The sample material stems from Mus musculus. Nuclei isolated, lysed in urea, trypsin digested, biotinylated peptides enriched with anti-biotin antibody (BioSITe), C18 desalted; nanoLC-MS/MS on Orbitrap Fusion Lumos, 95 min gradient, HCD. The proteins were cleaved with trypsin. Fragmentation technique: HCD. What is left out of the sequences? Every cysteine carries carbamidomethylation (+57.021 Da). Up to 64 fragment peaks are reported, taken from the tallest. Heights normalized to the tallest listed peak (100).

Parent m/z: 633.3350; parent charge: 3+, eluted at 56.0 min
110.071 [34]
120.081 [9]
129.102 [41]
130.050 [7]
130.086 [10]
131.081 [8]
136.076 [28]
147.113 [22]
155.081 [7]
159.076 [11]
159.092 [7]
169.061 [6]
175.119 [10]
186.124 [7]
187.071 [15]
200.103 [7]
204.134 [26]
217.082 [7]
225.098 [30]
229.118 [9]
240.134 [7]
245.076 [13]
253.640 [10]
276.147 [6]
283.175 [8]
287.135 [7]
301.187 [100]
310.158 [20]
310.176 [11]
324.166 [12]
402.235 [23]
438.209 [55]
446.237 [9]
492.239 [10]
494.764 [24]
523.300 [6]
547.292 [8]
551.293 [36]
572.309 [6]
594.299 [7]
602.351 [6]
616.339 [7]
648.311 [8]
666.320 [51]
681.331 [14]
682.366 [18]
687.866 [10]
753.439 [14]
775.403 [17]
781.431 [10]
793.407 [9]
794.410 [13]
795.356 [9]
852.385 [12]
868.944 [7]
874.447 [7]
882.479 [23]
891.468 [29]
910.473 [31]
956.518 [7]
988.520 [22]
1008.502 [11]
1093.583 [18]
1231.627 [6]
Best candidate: LRGPSGGGVEPPLSQYQR
Probability correct: 0.90
Chemical formula: C82H132N26O26
Calculated monoisotopic mass: 1896.9806 Da
Precursor mass error: +1.3 ppm
Bonds covered: 8 of 17
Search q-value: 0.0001
Order not shown by the fragments: L1-G8, Q15-Q17
Matched peaks:
- y1, 175.119
- y4, 594.299
- y5, 681.331
- y6, 794.410
- y7, 891.468
- y7^2, 446.237
- y8, 988.520
- y8^2, 494.764
- b8, 682.366
- b9, 781.431
- b10, 910.473
- y7-NH3, 874.447
- b6-NH3, 551.293
- b6-NH3^2, 276.147
- a9, 753.439
- a10, 882.479
- Y immonium, 136.076